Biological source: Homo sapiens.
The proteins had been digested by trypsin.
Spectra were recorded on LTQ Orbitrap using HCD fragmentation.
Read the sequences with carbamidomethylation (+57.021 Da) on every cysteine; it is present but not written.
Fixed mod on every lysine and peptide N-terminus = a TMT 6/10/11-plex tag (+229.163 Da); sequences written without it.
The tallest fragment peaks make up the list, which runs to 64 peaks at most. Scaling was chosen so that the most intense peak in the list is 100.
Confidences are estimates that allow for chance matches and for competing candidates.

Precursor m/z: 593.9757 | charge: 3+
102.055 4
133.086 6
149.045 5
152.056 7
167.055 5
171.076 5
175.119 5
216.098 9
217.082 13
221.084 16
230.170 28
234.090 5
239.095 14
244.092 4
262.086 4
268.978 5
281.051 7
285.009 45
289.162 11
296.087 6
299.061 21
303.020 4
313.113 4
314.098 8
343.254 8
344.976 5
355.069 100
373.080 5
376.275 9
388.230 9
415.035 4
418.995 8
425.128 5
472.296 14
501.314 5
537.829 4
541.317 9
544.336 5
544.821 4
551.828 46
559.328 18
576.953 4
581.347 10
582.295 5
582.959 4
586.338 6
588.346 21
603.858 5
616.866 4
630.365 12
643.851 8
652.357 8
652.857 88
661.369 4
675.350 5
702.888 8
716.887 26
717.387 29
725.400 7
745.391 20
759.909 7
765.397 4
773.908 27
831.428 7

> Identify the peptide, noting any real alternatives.
1. LESADKSDQNNT	99%

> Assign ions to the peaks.
* 102.06 = y1-H2O
* 216.10 = y2-H2O
* 217.08 = y2-NH3
* 230.17 = cleaved tag
* 343.25 = b1
* 472.30 = b2
* 541.32 = b3-H2O
* 551.83 = b6++
* 559.33 = b3
* 586.34 = b7-H2O++
* 630.37 = b4
* 643.85 = b8-H2O++
* 652.86 = b8++
* 675.35 = DKSD internal
* 716.89 = b9++
* 717.39 = b9++ 13C
* 745.39 = b5
* 765.40 = b10-NH3++
* 773.91 = b10++

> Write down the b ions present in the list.
b1, b2, b3, b4, b5, b6, b8, b9 and b10.

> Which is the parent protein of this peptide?
THUMP domain-containing protein 1 (THUMPD1, Q9NXG2), residues 289 to 300.